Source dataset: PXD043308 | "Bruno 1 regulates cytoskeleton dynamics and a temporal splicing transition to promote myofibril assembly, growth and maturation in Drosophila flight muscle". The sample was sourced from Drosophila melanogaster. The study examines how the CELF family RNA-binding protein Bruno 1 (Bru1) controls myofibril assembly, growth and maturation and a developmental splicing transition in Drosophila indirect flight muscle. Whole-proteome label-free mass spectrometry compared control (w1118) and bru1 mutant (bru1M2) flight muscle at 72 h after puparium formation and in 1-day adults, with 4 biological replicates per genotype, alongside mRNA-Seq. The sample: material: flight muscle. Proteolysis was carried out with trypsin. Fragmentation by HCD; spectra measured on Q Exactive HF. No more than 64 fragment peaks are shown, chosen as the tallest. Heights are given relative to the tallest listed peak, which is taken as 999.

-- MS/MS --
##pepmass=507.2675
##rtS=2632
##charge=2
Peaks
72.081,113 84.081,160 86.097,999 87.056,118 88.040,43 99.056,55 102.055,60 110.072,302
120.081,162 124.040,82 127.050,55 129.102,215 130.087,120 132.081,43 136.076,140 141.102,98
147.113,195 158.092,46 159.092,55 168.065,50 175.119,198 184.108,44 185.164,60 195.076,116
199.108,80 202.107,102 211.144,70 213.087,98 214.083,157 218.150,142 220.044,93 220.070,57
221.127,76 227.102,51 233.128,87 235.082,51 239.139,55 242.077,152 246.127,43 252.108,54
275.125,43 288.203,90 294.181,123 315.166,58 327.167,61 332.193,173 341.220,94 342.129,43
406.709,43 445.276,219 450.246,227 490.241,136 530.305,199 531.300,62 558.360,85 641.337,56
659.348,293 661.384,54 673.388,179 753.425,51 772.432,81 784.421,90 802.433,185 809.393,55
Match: NPEDLLNAK
Est. probability: 99%
Modifications: none; Chemical formula: C43H72N12O16; Precursor error: +1.5 ppm; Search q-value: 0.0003; Measured neutral mass: 1012.520 Da
Peak labels: 147.113 = y1, 218.150 = y2, 332.193 = y3, 445.276 = y4, 558.360 = y5, 673.388 = y6, 802.433 = y7, 450.246 = y8++, 129.102 = y1-H2O, 130.087 = y1-NH3, 315.166 = y3-NH3, 784.421 = y7-H2O, 195.076 = b2-NH3, 87.056 = a1, 184.108 = a2, 341.220 = int(LLN), 342.129 = int(PED), 84.081 = Imm-K-NH3, 86.097 = Imm-L/I, 88.040 = Imm-D, 102.055 = Imm-E